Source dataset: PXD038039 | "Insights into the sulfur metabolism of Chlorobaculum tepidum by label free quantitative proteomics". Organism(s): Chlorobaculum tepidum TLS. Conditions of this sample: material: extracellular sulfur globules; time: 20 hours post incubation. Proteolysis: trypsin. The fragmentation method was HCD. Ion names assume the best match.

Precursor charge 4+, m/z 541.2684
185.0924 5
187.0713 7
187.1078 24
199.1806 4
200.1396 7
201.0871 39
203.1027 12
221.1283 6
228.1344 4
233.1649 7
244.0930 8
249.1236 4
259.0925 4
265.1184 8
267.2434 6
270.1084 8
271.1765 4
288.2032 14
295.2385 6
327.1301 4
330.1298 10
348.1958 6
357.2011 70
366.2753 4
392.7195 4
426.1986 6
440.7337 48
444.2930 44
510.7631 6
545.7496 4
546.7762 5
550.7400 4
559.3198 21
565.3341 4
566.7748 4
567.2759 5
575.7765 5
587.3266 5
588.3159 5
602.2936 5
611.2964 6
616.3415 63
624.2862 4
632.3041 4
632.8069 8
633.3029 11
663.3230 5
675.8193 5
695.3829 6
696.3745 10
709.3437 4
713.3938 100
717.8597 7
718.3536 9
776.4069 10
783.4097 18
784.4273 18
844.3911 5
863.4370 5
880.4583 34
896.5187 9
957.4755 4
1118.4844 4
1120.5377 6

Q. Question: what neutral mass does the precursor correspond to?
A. 2161.044 Da, obtained as 4 × (m/z − 1.00728).

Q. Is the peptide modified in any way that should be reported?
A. No reportable modification.

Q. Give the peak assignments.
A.
y2 +IR: 288.2032
y4 +GV: 444.2930
y5 +D: 559.3198
y6 +G: 616.3415
y7 +P: 713.3938
y7 2+: 357.2011
y8 +A: 784.4273
y8 2+: 392.7195
b2 +AE: 201.0871
b3 +E: 330.1298
b10: 1118.4844
b19 3+: 663.3230
y2-NH3: 271.1765
y7-H2O: 695.3829
y7-NH3: 696.3745
y7-H2O 2+: 348.1958
b10-H2O 2+: 550.7400
int. TF-CO: 221.1283
int. TF: 249.1236
int. EE: 259.0925
int. PGD: 270.1084
int. PGDG: 327.1301
int. PGDGV: 426.1986

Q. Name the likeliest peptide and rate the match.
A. AEEYGSHDKTFIAPGDGVIR
Confidence in the match: 99%
Runners-up: none in contention

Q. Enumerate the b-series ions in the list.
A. b2, b3, b10 and b19.